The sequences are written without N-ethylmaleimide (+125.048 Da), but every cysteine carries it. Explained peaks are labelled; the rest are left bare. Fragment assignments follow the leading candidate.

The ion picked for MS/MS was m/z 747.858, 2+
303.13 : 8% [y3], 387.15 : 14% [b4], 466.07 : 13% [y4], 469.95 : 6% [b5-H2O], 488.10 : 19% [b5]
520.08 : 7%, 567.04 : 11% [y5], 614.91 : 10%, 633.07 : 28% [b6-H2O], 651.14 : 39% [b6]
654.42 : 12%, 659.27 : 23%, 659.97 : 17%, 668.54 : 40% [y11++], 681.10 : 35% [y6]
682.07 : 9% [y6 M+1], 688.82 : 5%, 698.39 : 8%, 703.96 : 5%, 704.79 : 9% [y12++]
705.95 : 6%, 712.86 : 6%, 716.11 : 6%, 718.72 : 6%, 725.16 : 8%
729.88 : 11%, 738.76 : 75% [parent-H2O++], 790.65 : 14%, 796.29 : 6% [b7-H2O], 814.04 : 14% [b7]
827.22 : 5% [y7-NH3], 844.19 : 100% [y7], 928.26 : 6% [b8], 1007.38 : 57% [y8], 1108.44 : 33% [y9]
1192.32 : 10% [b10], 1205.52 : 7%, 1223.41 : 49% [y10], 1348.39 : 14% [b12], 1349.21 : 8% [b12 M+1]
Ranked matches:
1. SAIDTYYNTYGVK, 99%
Mods: none
Chemical formula: C68H99N15O23
Calculated mass: 1493.7038 Da
Intensity explained: 80%
Bonds covered: 11 of 12
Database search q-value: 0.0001
Order taken from the database: G11-V12

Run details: enzyme=trypsin. Peptides were fragmented with CID and the spectra were recorded on Orbitrap Fusion Lumos. Fragment m/z values are accurate only to about 0.5.